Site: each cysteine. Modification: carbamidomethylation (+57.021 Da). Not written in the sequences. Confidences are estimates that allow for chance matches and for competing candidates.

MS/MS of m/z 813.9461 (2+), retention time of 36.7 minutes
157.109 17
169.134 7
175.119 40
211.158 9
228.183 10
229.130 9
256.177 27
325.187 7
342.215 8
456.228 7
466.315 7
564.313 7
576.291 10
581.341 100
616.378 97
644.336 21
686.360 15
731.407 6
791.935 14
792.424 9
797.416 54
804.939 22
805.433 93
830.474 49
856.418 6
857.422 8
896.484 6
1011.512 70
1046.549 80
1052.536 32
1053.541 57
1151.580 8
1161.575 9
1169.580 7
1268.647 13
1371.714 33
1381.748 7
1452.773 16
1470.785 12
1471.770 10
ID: RVPLDTDVDASVIAR (confidence 99%)
Modifications: none | Share of listed intensity explained: 82% | Neutral mass: 1625.878 Da | Stretches of unproven order: P3-L4, T6-D7, A10-S11, I13-A14
Ions assigned:
y(1)-H2O 157.11
y(1) 175.12
a(2) 228.18
y(2)-NH3 229.13
b(2) 256.18
y(3)-NH3 342.22
b(4) 466.32
b(5)-NH3 564.31
b(11)-H2O^2 576.29
b(5) 581.34
y(6) 616.38
y(13)^2 686.36
y(7) 731.41
b(7) 797.42
prec-H2O^2 804.94
prec-NH3^2 805.43
y(8) 830.47
b(8) 896.48
b(9) 1011.51
y(10) 1046.55
b(11)-H2O 1151.58
y(11) 1161.58
b(11) 1169.58
b(12) 1268.65
y(13) 1371.71
b(14) 1452.77
y(14) 1470.79
y(14) M+1 1471.77

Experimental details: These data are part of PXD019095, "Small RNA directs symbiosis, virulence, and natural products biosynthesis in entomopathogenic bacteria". The sample under study is from Photorhabdus laumondii. Digestion: trypsin. Instrument used: Q Exactive.